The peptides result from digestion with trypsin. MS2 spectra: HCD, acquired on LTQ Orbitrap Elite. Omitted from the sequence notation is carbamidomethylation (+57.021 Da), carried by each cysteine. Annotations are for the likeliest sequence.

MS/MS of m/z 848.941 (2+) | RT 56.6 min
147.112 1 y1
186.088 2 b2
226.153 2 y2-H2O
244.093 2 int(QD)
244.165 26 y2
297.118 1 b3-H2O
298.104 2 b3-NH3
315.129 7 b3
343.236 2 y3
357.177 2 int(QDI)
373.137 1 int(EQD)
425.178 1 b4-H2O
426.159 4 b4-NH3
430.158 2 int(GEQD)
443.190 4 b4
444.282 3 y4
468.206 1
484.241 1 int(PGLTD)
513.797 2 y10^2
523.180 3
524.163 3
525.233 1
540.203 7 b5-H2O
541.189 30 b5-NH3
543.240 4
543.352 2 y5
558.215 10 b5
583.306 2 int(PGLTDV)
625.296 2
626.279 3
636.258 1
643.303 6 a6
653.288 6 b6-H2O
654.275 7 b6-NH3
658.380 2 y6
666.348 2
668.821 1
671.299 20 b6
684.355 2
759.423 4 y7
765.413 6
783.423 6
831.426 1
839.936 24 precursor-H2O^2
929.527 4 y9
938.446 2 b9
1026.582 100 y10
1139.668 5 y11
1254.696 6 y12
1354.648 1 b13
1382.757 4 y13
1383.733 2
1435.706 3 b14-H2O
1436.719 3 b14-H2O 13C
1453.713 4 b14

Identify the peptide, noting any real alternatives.
#1 QGEQDIPGLTDVTVPK | 0.99

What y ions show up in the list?
y1, y2, y3, y4, y5, y6, y7, y9, y10, y11, y12 and y13.

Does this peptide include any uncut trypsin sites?
Zero.

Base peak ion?
Ion y10 is the peak at m/z 1026.582: the last 10 residues (PGLTDVTVPK), charge 1+.

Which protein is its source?
Small ribosomal subunit protein eS6B (rps602, Q9C0Z7), residues 116 to 131; the same sequence is also encoded elsewhere (other genes: 1).